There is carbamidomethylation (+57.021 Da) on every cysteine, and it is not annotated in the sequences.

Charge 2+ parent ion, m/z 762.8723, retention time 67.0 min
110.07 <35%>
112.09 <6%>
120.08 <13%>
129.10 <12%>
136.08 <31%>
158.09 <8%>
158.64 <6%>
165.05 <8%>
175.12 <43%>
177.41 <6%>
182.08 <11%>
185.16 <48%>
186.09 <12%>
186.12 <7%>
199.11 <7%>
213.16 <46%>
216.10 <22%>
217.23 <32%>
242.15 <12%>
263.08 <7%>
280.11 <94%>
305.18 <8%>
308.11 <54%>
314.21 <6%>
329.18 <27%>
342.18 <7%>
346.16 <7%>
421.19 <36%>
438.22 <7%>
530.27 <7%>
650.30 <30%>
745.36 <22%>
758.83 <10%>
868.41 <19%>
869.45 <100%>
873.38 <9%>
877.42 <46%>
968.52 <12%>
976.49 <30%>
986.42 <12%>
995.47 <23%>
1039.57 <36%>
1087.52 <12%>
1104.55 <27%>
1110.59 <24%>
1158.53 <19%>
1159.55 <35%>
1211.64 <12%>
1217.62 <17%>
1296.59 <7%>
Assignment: CFLQVNISEEASK (confidence 0.99)
PTMs: only the fixed ones
Monoisotopic mass: 1523.7290 Da
Matched intensity: 36%
Bond coverage: 6 of 12
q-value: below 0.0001
Protein match: Pyridoxal phosphate homeostasis protein (IGS65_005175, A0AAX1K0M3)
Residues: 118-130
Protein's organism: Streptococcus mutans
Measured neutral mass: 1523.730 Da
Peak labels: 305.18 (y3); 650.30 (y6); 877.42 (y8); 976.49 (y9); 1104.55 (y10); 1217.62 (y11); 308.11 (b2); 421.19 (b3); 129.10 (y1-H2O); 745.36 (y7-H2O); 1087.52 (y10-NH3); 280.11 (a2); 342.18 (int(QVN)); 120.08 (imm(F))

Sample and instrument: The material is from Streptococcus mutans serotype C. Recorded for this sample: material: cytoplasmic membrane; medium: Terleckyj defined medium; genotype: srtA deletion. The peptides result from digestion with trypsin. For these measurements the instrument was Q Exactive HF.